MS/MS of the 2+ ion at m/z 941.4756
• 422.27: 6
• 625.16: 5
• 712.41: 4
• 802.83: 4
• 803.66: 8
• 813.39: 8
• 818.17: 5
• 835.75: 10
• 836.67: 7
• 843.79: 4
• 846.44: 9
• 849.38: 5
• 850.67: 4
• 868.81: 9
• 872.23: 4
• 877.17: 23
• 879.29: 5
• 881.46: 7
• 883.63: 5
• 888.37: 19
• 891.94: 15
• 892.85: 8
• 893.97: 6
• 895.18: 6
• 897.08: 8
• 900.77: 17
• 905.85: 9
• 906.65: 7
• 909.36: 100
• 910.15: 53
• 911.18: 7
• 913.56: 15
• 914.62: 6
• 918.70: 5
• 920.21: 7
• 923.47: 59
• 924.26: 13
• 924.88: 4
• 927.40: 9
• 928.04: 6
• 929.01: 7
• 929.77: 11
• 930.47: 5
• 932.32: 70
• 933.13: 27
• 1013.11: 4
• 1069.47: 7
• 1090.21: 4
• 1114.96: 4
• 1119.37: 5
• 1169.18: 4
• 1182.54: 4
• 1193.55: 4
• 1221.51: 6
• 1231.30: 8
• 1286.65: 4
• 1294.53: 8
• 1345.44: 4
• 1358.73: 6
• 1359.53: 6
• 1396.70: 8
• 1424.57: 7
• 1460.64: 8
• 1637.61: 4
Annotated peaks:
422.27 → y3
712.41 → y11²⁺
813.39 → y6
835.75 → y13²⁺
891.94 → y14²⁺
923.47 → b8-NH3
932.32 → precursor-H2O²⁺
1069.47 → b9
1182.54 → b10
1193.55 → y9
1294.53 → y10
1345.44 → b11
1460.64 → b12
Candidate sequences:
  VLM(ox)VETHNEIYDKFK, 99%
Modifications: oxidation on M3
Chemical formula: C85H132N20O26S
Calculated mass: 1880.9342 Da
Precursor error: +1.3 ppm
Intensity explained: 28%
Protein: Transforming growth factor beta-1 proprotein (TGFB1, P01137)
Taxon: Homo sapiens
Neutral mass: 1880.937 Da

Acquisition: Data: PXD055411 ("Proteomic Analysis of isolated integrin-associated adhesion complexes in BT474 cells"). The sample comes from Homo sapiens. Experimental condition: strain: BT474; material: isolated integrin-associated adhesion complexes. Tandem mass spectra were obtained on LTQ FT. MS2 resolution: low (0.5 m/z tolerance).